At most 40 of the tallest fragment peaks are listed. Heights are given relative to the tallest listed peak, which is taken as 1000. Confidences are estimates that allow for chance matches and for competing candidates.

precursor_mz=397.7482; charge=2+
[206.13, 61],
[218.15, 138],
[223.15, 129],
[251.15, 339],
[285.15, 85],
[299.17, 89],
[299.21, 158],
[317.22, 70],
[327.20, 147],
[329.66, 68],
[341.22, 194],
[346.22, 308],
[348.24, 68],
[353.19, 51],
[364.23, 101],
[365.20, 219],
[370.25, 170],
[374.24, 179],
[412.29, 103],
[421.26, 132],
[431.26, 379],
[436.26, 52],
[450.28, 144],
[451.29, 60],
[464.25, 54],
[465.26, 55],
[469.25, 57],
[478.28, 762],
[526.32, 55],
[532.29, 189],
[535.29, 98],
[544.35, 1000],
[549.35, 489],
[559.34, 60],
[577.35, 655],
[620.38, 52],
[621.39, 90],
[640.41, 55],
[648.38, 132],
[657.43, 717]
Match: HLLGGVAK, 0.99
Precursor mass error: +1.0 ppm; Measured neutral mass: 793.482 Da; Residues the ladder does not order: none
Marked peaks: 218.15 is y2, 223.15 is a2, 251.15 is b2, 285.15 is internal GGVA, 299.21 is y3-H2O, 317.22 is y3, 327.20 is internal LGGV, 341.22 is internal LLGG, 346.22 is b3-H2O, 364.23 is b3, 374.24 is y4, 421.26 is b4, 431.26 is y5, 478.28 is b5, 544.35 is y6, 549.35 is a6, 559.34 is b6-H2O, 577.35 is b6, 620.38 is a7, 648.38 is b7, 657.43 is y7

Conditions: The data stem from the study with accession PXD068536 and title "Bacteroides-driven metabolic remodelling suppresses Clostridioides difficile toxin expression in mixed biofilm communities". This one is from Phocaeicola dorei CL02T00C15. The study asks how Bacteroides species change Clostridioides difficile toxin expression in mixed biofilms. Proteomics compares Phocaeicola (Bacteroides) dorei biofilms grown alone with biofilms co-cultured with C. difficile, three biological replicates each. Experimental condition: strain: CL02T00C15; medium: SAB+ broth. enzyme=trypsin. Acquisition instrument: timsTOF Pro.